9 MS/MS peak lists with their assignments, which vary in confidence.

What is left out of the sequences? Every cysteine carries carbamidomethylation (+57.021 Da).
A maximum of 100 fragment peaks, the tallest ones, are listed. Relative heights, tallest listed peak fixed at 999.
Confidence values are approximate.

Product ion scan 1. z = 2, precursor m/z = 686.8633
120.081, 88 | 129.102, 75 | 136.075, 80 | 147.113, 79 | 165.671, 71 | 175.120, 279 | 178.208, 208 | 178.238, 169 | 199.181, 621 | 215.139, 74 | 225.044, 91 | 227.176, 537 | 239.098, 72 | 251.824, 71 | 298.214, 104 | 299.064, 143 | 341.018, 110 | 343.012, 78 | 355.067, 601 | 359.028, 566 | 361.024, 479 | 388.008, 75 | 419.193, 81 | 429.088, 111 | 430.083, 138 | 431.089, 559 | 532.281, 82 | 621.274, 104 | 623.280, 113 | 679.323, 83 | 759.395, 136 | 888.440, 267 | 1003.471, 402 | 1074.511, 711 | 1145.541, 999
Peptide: LLAADENLLEDR at M+1 (99%)
Calculated mass: 1370.7042 Da; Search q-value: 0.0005; Taxon: Trichoplusia ni; Order not fixed by the main ion series: N7-L8, E10-D11
Assignments: 175.120 -> y1; 419.193 -> y3; 532.281 -> y4; 759.395 -> y6; 888.440 -> y7; 1003.471 -> y8; 1074.511 -> y9; 1145.541 -> y10; 227.176 -> b2; 298.214 -> b3; 199.181 -> a2

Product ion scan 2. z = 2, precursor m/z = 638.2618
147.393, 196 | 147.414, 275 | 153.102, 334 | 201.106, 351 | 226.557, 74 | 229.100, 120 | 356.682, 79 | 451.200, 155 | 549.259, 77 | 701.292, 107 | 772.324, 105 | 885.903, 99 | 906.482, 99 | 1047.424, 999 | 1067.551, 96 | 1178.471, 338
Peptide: PMSGMASYCSGK (90%)
Calculated mass: 1274.5094 Da; Error: -0.2 ppm; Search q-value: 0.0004; Order not fixed by the main ion series: S3-M5, S7-Y8, C9-K12
Assignments: 451.200 -> y4; 701.292 -> y6; 772.324 -> y7; 1047.424 -> y10; 1178.471 -> y11; 229.100 -> b2; 201.106 -> a2

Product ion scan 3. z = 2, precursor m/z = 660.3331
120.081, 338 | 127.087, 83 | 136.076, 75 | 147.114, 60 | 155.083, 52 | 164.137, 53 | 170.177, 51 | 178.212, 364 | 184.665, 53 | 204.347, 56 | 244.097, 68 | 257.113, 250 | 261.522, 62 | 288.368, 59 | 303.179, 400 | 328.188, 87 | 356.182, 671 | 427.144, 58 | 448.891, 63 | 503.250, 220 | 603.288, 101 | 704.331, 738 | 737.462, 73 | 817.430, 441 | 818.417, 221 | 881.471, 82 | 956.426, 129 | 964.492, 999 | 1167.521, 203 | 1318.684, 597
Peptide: (+27.99)-DLVFITNADQR (85%)
Calculated mass: 1318.6517 Da; Error: -0.1 ppm; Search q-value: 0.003; Order not fixed by the main ion series: D1-L2, N7-D9, Q10-R11
Assignments: 303.179 -> y2; 603.288 -> y5; 704.331 -> y6; 817.430 -> y7; 964.492 -> y8; 257.113 -> b2; 356.182 -> b3; 503.250 -> b4; 328.188 -> a3; 120.081 -> Imm-F

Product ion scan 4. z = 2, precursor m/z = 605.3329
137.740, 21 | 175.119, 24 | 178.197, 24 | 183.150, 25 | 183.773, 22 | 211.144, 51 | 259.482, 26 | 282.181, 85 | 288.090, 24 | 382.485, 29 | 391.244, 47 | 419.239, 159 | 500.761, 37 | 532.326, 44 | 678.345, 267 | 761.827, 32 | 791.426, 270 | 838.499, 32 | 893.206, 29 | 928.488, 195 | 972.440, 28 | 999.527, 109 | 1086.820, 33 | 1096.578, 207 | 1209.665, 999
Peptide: LPAHLTSTQNK (99%)
Calculated mass: 1208.6513 Da; Error: -0.1 ppm; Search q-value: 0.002; Cleavage: one end was not made by the enzyme; Order not fixed by the main ion series: T6-K11
Assignments: 678.345 -> y6; 791.426 -> y7; 928.488 -> y8; 999.527 -> y9; 1096.578 -> y10; 211.144 -> b2; 282.181 -> b3; 419.239 -> b4; 532.326 -> b5; 183.150 -> a2; 391.244 -> a4; 1209.665 -> parent

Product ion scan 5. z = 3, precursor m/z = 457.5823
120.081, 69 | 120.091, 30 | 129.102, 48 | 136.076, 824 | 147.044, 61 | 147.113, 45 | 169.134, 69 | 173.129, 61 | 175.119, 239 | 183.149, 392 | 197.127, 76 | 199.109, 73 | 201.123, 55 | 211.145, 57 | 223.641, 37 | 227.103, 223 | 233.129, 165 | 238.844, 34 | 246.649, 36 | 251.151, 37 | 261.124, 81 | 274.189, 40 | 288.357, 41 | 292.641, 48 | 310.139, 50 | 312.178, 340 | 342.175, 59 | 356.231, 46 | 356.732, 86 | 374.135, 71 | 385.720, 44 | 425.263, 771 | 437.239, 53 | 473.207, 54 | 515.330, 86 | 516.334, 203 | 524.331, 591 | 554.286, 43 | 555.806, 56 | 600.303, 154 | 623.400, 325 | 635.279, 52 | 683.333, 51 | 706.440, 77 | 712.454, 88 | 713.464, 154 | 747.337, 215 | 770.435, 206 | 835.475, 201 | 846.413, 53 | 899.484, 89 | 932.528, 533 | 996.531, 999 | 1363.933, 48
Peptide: YPLPEM(+15.99)VVIHR at M+1 (99%)
Calculated mass: 1368.7224 Da; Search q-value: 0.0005; Taxon: Trichoplusia ni; Order not fixed by the main ion series: Y1-P2
Assignments: 175.119 -> y1; 312.178 -> y2; 425.263 -> y3; 524.331 -> y4; 623.400 -> y5; 770.435 -> y6; 385.720 -> y6^2; 899.484 -> y7; 996.531 -> y8; 261.124 -> b2; 600.303 -> b5; 747.337 -> b6; 846.413 -> b7; 706.440 -> y6-64; 835.475 -> y7-64; 932.528 -> y8-64; 233.129 -> a2; 183.149 -> int. PL-28; 199.109 -> int. PE-28; 211.145 -> int. PL; 227.103 -> int. PE; 251.151 -> int. IH; 374.135 -> int. PEM(+15.99); 437.239 -> int. PLPE; 473.207 -> int. PEM(+15.99)V; 136.076 -> Imm-Y

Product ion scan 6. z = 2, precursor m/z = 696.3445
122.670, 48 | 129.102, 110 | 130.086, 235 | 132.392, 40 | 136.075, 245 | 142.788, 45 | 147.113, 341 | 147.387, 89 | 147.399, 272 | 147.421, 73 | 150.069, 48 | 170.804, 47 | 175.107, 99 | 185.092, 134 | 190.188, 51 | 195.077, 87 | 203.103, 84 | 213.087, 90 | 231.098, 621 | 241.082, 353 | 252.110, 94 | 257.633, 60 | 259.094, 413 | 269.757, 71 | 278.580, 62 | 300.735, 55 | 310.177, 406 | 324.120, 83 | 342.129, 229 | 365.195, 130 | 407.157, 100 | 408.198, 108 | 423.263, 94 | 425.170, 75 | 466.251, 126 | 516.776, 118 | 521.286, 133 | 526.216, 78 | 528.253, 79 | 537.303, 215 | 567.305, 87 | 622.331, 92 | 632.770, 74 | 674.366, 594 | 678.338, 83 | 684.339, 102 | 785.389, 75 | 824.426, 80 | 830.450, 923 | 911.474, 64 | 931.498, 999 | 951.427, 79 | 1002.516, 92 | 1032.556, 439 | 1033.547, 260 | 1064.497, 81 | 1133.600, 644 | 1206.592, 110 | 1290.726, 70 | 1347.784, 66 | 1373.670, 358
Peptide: EETTTGVHNLYK (99%)
Calculated mass: 1390.6729 Da; Error: +1.1 ppm; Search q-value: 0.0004; Cleavage: one end was not made by the enzyme; Order not fixed by the main ion series: G6-V7
Assignments: 147.113 -> y1; 310.177 -> y2; 423.263 -> y3; 537.303 -> y4; 674.366 -> y5; 830.450 -> y7; 931.498 -> y8; 466.251 -> y8^2; 1032.556 -> y9; 516.776 -> y9^2; 1133.600 -> y10; 567.305 -> y10^2; 259.094 -> b2; 129.102 -> y1-18; 130.086 -> y1-17; 241.082 -> b2-18; 342.129 -> b3-18; 951.427 -> b9-18; 1064.497 -> b10-18; 231.098 -> a2; 175.107 -> int. TT-28; 185.092 -> int. TT-18; 203.103 -> int. TT; 252.110 -> int. HN; 365.195 -> int. HNL; 408.198 -> int. GVHN; 136.075 -> Imm-Y

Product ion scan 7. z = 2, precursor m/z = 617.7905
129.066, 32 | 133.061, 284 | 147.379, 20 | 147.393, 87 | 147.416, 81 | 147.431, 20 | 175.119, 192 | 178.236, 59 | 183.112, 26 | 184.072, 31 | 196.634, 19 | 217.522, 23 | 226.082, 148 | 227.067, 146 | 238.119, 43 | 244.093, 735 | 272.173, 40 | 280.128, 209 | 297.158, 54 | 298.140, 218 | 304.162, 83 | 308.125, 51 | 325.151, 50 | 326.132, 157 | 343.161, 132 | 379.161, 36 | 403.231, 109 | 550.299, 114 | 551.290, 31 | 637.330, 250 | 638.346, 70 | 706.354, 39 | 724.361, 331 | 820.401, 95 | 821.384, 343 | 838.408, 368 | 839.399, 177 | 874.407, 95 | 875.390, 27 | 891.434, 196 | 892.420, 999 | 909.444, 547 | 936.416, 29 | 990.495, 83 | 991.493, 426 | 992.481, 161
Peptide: unidentified

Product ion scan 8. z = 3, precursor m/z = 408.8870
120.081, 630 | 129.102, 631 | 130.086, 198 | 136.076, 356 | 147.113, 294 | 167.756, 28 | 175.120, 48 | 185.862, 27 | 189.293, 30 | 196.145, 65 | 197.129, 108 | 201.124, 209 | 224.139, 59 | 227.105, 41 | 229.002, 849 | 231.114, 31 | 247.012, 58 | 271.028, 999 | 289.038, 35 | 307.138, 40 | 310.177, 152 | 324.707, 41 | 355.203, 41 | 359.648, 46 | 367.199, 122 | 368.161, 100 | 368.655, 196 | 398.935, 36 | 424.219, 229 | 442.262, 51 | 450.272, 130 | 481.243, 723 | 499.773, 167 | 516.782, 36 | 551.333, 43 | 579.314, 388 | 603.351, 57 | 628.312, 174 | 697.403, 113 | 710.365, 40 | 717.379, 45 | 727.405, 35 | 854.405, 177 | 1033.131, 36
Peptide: QLKPEFGGGYK at M+1 (99%)
Calculated mass: 1222.6346 Da; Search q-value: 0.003; Order not fixed by the main ion series: Q1-K3, P4-E5
Assignments: 147.113 -> y1; 310.177 -> y2; 367.199 -> y3; 424.219 -> y4; 481.243 -> y5; 628.312 -> y6; 854.405 -> y8; 129.102 -> y1-18; 130.086 -> y1-17; 224.139 -> b2-18; 450.272 -> b4-17; 579.314 -> b5-17; 227.105 -> int. PE; 120.081 -> Imm-F; 136.076 -> Imm-Y

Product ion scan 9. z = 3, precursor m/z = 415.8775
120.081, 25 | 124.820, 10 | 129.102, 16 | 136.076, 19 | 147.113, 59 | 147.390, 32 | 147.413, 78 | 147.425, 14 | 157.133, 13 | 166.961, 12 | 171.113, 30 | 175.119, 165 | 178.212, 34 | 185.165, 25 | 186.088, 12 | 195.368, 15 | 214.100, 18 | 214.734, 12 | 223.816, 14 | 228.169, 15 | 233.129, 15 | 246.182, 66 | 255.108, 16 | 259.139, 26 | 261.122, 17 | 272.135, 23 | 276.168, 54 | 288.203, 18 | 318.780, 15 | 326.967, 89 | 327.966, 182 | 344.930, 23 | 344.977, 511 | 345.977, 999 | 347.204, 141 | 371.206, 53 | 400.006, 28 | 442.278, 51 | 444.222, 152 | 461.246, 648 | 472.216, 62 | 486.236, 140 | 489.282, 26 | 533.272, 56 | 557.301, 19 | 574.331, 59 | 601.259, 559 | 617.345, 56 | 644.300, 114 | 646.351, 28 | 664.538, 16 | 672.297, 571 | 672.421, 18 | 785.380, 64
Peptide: DRVN(+0.98)DALNATR (99%)
Calculated mass: 1244.6109 Da; Error: -0.2 ppm; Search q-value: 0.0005; Order not fixed by the main ion series: D1-R2
Assignments: 175.119 -> y1; 276.168 -> y2; 347.204 -> y3; 461.246 -> y4; 574.331 -> y5; 272.135 -> b2; 371.206 -> b3; 486.236 -> b4; 601.259 -> b5; 672.297 -> b6; 785.380 -> b7; 259.139 -> y2-17; 444.222 -> y4-17; 557.301 -> y5-17; 255.108 -> b2-17; 644.300 -> a6; 186.088 -> int. NA

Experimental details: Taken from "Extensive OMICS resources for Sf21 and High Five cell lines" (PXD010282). Species in the dataset: Spodoptera frugiperda and Trichoplusia ni. Digestion protease: trypsin. The software merged each recognised isotope cluster into one peak at charge 1.